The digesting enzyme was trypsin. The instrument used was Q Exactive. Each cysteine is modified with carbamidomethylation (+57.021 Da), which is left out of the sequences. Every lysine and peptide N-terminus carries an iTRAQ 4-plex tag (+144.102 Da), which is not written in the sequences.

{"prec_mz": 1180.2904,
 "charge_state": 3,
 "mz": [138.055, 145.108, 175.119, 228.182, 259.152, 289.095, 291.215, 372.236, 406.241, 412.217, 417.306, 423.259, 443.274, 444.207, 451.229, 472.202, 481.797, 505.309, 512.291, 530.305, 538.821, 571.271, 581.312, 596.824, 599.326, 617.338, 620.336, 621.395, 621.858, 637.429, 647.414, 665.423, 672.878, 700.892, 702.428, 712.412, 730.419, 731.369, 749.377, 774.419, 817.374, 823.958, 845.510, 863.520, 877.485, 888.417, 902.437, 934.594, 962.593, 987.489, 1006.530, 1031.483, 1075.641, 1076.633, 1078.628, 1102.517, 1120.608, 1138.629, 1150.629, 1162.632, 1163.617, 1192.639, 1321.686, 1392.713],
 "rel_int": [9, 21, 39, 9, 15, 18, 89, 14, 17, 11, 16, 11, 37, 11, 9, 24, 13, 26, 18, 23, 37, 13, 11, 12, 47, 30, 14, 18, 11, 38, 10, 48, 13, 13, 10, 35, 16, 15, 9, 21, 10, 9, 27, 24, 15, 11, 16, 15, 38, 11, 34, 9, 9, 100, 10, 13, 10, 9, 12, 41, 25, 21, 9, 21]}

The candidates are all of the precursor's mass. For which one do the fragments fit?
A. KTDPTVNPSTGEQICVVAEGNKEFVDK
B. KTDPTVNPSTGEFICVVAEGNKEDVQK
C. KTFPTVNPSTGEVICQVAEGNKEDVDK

(C)
Looking at matched b and y ions, we get 4 for A, 2 for B and 18 for C.

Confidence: 0.99
Peaks accounted for: y1 at 291.215, y2 at 406.241, y3 at 505.309, y4 at 620.336, y5 at 749.377, y8 at 1192.639, y8++ at 596.824, y9 at 1321.686, y10 at 1392.713, b1 at 417.306, b3 at 665.423, b5 at 863.520, b6 at 962.593, b6++ at 481.797, b7 at 1076.633, b7++ at 538.821, b12++ at 774.419, b13++ at 823.958, y5-H2O at 731.369, b3-H2O at 647.414, b5-H2O at 845.510, b5-H2O++ at 423.259, b7-NH3++ at 530.305, b9-H2O++ at 621.858, b10-NH3++ at 672.878, b11-H2O++ at 700.892, a3 at 637.429, a6 at 934.594, CQ internal at 289.095, PTVN internal at 412.217, PSTGE internal at 472.202, PSTGEV internal at 571.271, tag ion at 145.108